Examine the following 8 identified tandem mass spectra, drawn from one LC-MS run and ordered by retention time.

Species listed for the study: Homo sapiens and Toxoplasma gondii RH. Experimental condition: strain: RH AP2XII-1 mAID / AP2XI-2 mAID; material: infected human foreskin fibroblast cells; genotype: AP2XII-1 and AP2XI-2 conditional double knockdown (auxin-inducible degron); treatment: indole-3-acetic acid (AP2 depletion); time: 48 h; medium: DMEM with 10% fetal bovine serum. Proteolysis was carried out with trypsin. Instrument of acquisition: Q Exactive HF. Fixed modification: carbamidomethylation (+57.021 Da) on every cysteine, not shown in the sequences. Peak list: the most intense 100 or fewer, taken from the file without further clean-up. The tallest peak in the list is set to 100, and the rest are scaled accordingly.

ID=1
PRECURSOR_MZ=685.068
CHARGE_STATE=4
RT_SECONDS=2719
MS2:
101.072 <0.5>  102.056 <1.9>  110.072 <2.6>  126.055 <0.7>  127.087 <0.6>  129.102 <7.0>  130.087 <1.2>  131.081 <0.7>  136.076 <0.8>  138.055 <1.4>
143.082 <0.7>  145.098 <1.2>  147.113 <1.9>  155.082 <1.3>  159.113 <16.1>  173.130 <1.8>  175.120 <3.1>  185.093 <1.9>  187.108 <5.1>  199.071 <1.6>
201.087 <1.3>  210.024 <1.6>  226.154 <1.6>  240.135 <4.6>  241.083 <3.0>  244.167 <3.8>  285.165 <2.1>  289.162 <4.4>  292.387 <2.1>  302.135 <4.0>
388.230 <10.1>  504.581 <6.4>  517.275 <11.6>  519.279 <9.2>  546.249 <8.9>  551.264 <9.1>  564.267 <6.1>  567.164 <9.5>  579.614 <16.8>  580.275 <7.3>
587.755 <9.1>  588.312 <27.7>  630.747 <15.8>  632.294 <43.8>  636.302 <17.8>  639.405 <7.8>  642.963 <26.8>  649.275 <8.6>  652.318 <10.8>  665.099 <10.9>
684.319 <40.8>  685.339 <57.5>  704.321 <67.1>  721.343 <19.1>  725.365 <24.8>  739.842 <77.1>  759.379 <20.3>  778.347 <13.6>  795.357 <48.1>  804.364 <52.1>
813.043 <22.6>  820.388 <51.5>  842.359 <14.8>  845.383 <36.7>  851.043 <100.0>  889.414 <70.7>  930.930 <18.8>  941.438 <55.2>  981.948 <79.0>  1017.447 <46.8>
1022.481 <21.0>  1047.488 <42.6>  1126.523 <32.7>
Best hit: SVDSEKEGQGLEAGSHGQSEHAEVGGR
Chance of being right: 0.99
Share of listed intensity explained: 57% | Order not fixed by the main ion series: S1-V2, S4-E7, G8-Q9, G14-S15, G17-Q18, S19-E20
Marked peaks:
- y1, 175.12
- y3, 289.16
- y4, 388.23
- y5, 517.28
- y6, 588.31
- y7, 725.37
- y9, 941.44
- y11, 1126.52
- y12 2+, 632.29
- y14 2+, 704.32
- y15 2+, 739.84
- y16 2+, 804.36
- y18 2+, 889.41
- y20 2+, 981.95
- y25 3+, 851.04
- b2, 187.11
- b3, 302.14
- b10, 1017.45
- y16-H2O 2+, 795.36
- a2, 159.11
- internal EA, 201.09
- Q immonium, 101.07
- E immonium, 102.06
- H immonium, 110.07

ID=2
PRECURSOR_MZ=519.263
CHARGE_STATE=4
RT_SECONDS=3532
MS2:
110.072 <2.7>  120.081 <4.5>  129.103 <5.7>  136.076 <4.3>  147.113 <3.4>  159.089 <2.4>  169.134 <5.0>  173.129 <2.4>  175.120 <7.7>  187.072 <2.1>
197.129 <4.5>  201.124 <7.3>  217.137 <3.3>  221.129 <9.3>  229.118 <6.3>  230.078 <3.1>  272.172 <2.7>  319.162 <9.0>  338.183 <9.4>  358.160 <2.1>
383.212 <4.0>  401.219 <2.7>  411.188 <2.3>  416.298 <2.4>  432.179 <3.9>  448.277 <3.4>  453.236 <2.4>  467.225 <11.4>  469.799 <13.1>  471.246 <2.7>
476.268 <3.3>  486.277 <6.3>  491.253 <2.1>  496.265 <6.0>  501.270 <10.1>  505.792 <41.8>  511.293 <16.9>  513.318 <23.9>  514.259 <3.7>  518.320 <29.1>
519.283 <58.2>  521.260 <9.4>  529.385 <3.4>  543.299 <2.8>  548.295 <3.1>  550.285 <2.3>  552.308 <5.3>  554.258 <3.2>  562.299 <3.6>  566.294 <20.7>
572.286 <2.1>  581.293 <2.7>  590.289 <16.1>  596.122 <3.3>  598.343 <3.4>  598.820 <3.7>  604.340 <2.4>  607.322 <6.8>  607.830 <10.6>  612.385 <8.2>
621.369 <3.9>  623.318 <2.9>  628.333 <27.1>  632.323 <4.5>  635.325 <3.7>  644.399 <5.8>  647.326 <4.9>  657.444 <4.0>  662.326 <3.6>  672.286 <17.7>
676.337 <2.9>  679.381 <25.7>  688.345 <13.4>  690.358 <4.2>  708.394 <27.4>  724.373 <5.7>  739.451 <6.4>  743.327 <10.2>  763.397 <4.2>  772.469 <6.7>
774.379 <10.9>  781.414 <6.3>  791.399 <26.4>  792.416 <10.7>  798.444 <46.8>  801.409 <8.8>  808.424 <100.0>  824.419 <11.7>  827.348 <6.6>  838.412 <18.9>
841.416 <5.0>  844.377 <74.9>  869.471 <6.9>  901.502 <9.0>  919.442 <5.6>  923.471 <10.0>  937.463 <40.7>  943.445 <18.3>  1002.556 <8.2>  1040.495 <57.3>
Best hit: TFGSKPGYPVPVTACEAHR
Chance of being right: 0.99
Share of listed intensity explained: 27% | Order not fixed by the main ion series: T1-G3, K5-G7, P9-V10, C15-E16, A17-H18
Marked peaks:
- y1, 175.12
- y3, 383.21
- y5, 672.29
- y6, 743.33
- y7, 844.38
- y8, 943.45
- y9, 1040.50
- y12 3+, 467.23
- y15 2+, 841.42
- y16 3+, 590.29
- b7 2+, 338.18
- b8, 838.41
- b11 2+, 566.29
- y7-NH3, 827.35
- b8-NH3 2+, 411.19
- b12-NH3 2+, 607.32
- a2, 221.13
- H immonium, 110.07
- F immonium, 120.08
- Y immonium, 136.08
Probably mixed in: VEELVEYR [z=2] - b2 229.12, b3 358.16, b4 471.25, y5 679.38, y6 808.42, y7 937.46

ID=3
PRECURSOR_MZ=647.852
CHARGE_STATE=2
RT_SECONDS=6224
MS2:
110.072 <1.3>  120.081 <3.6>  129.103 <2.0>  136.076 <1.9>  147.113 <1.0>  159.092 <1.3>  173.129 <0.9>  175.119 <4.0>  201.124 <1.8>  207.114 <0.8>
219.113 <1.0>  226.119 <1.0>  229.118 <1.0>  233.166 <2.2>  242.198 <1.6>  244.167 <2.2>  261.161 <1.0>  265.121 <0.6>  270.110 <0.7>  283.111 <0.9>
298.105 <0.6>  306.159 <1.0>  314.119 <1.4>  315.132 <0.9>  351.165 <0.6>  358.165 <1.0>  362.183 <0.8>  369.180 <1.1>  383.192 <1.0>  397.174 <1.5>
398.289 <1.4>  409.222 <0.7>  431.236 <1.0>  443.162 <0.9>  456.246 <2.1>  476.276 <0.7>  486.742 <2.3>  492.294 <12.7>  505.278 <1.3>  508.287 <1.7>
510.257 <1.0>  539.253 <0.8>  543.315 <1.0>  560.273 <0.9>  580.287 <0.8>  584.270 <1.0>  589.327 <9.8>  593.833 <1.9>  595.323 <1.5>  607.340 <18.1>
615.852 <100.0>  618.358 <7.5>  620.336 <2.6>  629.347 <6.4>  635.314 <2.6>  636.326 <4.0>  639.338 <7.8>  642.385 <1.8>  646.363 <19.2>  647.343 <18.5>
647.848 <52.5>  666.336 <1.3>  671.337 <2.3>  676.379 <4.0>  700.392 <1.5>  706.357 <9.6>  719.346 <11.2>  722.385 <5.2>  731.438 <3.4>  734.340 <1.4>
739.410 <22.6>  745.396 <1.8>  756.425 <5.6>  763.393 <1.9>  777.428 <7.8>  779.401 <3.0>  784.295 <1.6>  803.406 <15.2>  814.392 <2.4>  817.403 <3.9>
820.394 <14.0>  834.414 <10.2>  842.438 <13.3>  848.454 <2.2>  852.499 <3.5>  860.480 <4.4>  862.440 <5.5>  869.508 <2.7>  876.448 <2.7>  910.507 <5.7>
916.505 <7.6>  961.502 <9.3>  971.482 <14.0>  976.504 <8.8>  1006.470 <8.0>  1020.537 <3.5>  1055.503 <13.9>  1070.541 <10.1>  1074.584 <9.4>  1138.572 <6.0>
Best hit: RIM[Oxidation]VATDLFGR
Chance of being right: 0.90
Share of listed intensity explained: 41% | Order not fixed by the main ion series: I2-V4, A5-D7, F9-G10
Marked peaks:
- y1, 175.12
- y4, 492.29
- y7, 779.40
- y10, 1138.57
- b7, 803.41
- b8, 916.51
- y3-NH3, 362.18
- b7-CH4SO, 739.41
- b8-CH4SO, 852.50
- a2, 242.20
- p-CH4SO 2+, 615.85
- p-NH3 2+, 639.34
- p 2+, 647.85
- F immonium, 120.08
Probably mixed in: M[Oxidation]YEANEIVHQATVEMR [z=3] - y2 306.16, y5 635.31, y6 706.36, y7 834.41, y9 1070.54

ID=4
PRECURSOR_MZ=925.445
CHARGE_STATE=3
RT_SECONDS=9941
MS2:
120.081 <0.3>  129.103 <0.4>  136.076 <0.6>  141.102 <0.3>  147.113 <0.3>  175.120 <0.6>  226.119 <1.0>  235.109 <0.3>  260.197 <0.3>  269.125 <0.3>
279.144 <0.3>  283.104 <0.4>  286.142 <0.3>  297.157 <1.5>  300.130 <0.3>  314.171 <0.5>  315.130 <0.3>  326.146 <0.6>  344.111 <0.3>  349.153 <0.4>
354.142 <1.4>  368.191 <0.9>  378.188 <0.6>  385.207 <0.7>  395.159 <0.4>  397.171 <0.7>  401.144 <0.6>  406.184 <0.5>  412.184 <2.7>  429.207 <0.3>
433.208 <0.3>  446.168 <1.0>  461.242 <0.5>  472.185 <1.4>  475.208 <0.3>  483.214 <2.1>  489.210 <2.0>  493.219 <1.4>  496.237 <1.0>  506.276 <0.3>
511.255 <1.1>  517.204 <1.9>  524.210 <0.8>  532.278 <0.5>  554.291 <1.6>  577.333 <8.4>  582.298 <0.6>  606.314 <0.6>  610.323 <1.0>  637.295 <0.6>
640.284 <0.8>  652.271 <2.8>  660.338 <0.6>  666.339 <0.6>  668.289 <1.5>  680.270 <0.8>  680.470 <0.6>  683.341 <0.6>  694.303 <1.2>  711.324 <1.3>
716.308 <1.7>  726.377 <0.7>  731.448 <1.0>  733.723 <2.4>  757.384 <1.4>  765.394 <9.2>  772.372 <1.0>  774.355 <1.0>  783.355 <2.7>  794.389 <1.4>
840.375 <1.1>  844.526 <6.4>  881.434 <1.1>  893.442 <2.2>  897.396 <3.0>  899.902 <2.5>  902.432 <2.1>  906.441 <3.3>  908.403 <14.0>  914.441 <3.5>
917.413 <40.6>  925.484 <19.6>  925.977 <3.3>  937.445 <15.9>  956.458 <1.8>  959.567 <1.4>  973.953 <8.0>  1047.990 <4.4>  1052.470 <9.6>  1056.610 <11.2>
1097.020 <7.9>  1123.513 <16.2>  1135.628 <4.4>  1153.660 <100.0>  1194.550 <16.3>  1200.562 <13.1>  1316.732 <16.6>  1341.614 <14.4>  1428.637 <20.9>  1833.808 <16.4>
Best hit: APQADVVFLPGNHSFAADGDSTAMISR
Chance of being right: 0.99
Share of listed intensity explained: 49% | Order not fixed by the main ion series: A1-Q3, V7-F8, P10-G11, G19-D20, S21-A23, I25-S26
Marked peaks:
- y1, 175.12
- y4, 506.28
- y7, 765.39
- y9, 937.45
- y10, 1052.47
- y11, 1123.51
- y12, 1194.55
- y13, 1341.61
- y14, 1428.64
- y15 2+, 783.36
- y16 2+, 840.38
- y18, 1833.81
- y18 2+, 917.41
- y19 2+, 973.95
- y21 2+, 1097.02
- b3, 297.16
- b4, 368.19
- b5, 483.21
- b6, 582.30
- b24 2+, 1200.56
- y6-H2O, 660.34
- y15-H2O 2+, 774.36
- y18-H2O 2+, 908.40
- b3-H2O, 279.14
- a2, 141.10
- a6, 554.29
- internal PQ, 226.12
- internal PGN, 269.13
- internal ADV, 286.14
- internal DVV, 314.17
- internal QAD, 315.13
- internal ADVV, 385.21
- internal PGNH, 406.18
- internal PQAD, 412.18
- internal DVVF, 461.24
- internal PGNHS, 493.22
- internal PQADV, 511.26
- internal PQADVV, 610.32
- internal PGNHSF, 640.28
- F immonium, 120.08
Probably mixed in: YANGGAYPPDLSLITAAR [z=2] - b2 235.11, b3 349.15, y7 731.45, y8 844.53, y10 1056.61, y11 1153.66

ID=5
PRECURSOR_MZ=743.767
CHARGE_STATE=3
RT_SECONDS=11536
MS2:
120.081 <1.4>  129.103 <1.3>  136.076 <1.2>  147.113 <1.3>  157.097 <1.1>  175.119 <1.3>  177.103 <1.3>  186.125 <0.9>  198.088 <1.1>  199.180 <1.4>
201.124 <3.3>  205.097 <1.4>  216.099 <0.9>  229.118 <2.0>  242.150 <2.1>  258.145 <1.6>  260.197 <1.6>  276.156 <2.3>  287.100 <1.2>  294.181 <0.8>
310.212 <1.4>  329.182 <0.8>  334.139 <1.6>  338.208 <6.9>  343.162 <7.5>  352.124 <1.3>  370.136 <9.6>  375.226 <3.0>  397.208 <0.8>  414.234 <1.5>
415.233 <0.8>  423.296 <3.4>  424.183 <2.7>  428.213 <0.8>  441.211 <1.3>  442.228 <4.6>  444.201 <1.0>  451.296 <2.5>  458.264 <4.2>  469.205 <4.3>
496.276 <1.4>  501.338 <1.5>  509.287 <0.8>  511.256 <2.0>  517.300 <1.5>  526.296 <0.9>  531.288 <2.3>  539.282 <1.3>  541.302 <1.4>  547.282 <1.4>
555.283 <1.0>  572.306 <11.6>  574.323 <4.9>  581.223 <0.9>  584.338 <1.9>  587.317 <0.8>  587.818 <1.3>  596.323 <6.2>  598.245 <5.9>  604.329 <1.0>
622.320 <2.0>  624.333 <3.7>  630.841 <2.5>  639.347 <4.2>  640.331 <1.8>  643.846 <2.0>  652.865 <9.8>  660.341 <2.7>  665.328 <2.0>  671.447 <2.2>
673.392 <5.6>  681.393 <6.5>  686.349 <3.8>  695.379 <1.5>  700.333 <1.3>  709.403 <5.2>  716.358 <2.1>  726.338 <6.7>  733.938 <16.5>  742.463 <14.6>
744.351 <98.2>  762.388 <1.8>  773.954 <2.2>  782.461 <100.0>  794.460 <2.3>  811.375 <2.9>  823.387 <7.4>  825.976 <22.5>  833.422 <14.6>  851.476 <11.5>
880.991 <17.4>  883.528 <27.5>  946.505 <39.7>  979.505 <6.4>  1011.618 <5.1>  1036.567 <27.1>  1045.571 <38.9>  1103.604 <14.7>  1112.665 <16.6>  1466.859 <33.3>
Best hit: [Gln->pyro-Glu]-QLLIQSPPGTVTKPDAVQIIK
Chance of being right: 0.99
Share of listed intensity explained: 37% | Order not fixed by the main ion series: Q1-L3, P8-V11, P14-D15, A16-V17, Q18-I19
Marked peaks:
- y1, 147.11
- y2, 260.20
- y4, 501.34
- y6, 671.45
- y8, 883.53
- y9, 1011.62
- y10, 1112.67
- y14, 1466.86
- y14 2+, 733.94
- y15 2+, 782.46
- y16 2+, 825.98
- b3, 338.21
- b4, 451.30
- y1-H2O, 129.10
- y15-NH3 2+, 773.95
- a3, 310.21
- a4, 423.30
- internal QS-H2O, 198.09
- internal TV, 201.12
- internal QS, 216.10
- internal IQ, 242.15
- internal GTV, 258.15
- internal IQS, 329.18
- internal TKPD, 442.23
- internal PDAVQ, 511.26
- internal PGTVTK, 584.34
- internal PDAVQI, 624.33

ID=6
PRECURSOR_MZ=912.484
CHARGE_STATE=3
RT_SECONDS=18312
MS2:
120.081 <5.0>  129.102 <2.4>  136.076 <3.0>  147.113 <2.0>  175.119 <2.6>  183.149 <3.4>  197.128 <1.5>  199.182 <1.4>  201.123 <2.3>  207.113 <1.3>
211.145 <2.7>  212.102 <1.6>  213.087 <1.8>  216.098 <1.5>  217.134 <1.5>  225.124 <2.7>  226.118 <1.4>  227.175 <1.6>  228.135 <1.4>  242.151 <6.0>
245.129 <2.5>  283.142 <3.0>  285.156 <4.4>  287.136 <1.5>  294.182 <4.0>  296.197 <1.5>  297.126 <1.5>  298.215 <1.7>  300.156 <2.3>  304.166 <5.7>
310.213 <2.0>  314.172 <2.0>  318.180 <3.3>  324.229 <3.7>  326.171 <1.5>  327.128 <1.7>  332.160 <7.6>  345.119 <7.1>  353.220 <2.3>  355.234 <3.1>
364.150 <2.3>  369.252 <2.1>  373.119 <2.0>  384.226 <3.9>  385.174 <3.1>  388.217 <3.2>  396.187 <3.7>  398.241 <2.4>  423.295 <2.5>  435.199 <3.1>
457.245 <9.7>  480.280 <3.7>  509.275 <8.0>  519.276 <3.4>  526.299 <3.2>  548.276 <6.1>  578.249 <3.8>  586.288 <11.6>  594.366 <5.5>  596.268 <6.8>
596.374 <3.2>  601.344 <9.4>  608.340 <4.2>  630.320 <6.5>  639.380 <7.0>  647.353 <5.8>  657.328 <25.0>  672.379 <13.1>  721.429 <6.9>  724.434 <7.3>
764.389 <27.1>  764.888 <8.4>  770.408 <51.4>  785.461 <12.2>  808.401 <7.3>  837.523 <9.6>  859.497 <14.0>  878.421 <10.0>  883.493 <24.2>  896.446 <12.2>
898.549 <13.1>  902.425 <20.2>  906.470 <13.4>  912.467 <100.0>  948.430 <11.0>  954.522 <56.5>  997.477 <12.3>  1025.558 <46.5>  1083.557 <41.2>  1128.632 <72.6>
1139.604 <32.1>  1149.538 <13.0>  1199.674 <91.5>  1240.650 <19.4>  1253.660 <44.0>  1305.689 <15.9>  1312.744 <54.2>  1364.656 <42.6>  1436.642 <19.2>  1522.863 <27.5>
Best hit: LQLNGLVVIGGDDSNTNAAILAEYFK
Chance of being right: 0.99
Share of listed intensity explained: 31% | Order not fixed by the main ion series: L1-Q2, N4-G5, I9-N15
Marked peaks:
- y1, 147.11
- y2, 294.18
- y3, 457.25
- y4, 586.29
- y5, 657.33
- y6, 770.41
- y7, 883.49
- y8, 954.52
- y9, 1025.56
- y10, 1139.60
- y11, 1240.65
- b2, 242.15
- b3, 355.23
- b5, 526.30
- b6, 639.38
- b8, 837.52
- y1-H2O, 129.10
- b2-NH3, 225.12
- b5-NH3, 509.28
- b7-NH3, 721.43
- p-H2O 3+, 906.47
- internal IGG, 228.14
- internal LNG, 285.16
- internal TNA, 287.14
- internal AIL, 298.22
- internal LAE, 314.17
- internal AEY, 364.15
- internal GLVV, 369.25
- internal NGLV, 384.23
- internal LNGL, 398.24
- F immonium, 120.08
- Y immonium, 136.08

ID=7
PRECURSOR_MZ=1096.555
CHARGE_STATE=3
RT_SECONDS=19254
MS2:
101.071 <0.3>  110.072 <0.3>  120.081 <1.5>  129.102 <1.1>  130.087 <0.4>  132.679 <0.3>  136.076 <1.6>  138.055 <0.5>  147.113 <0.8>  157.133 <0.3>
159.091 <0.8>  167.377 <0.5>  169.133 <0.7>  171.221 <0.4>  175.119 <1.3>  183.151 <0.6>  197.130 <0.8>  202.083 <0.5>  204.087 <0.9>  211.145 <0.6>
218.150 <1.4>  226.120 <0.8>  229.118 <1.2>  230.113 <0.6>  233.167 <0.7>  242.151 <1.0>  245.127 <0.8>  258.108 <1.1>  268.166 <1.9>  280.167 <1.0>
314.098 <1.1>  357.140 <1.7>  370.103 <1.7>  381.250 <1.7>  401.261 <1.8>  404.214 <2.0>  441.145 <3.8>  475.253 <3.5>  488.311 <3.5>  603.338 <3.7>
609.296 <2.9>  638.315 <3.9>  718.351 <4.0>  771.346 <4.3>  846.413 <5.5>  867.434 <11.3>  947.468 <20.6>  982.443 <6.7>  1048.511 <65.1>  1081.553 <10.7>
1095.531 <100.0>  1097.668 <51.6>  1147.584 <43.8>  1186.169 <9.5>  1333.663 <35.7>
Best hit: TKLPVALQNLSSNFDYYWVTTQDDDLIK
Chance of being right: 0.90
Share of listed intensity explained: 47% | Order not fixed by the main ion series: T1-Y17, D25-I27
Marked peaks:
- y1, 147.11
- y4, 488.31
- y5, 603.34
- y6, 718.35
- y7, 846.41
- y8, 947.47
- y9, 1048.51
- y10, 1147.58
- y11, 1333.66
- y1-H2O, 129.10
- y1-NH3, 130.09
- internal PV-CO, 169.13
- internal LP-CO, 183.15
- internal PV, 197.13
- internal SN, 202.08
- internal LP, 211.15
- internal DL, 229.12
- internal TQ, 230.11
- internal LQ, 242.15
- internal PVA, 268.17
- internal LPVA, 381.25
- Q immonium, 101.07
- F immonium, 120.08
- Y immonium, 136.08
- W immonium, 159.09

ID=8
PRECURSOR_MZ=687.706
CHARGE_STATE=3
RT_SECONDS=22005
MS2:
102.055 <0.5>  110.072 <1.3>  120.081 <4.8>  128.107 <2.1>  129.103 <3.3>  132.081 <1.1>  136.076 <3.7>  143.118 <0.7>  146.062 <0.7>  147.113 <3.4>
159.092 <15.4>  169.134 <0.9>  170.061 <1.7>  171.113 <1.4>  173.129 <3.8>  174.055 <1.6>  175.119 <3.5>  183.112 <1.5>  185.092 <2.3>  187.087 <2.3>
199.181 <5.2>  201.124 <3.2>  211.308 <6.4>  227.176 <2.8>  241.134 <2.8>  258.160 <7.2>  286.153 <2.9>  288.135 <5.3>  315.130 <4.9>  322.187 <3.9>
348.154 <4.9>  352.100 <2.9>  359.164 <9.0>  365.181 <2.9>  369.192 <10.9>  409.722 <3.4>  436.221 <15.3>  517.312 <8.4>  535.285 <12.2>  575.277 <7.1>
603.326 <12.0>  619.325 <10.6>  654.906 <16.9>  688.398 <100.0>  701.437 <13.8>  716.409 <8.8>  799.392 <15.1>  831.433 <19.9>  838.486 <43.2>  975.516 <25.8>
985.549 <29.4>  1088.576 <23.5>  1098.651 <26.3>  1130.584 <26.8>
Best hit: VTWVAENYLFHALAWIK
Chance of being right: 0.90
Share of listed intensity explained: 33% | Order not fixed by the main ion series: V1-T2, W3-Y8, A12-L13, A14-I16
Marked peaks:
- y1, 147.11
- y4, 517.31
- y6, 701.44
- y7, 838.49
- y8, 985.55
- y9, 1098.65
- b2, 201.12
- y1-H2O, 129.10
- b2-H2O, 183.11
- b3-H2O, 369.19
- a2, 173.13
- internal AEN, 315.13
- internal HAL, 322.19
- E immonium, 102.06
- H immonium, 110.07
- F immonium, 120.08
- Y immonium, 136.08
- W immonium, 159.09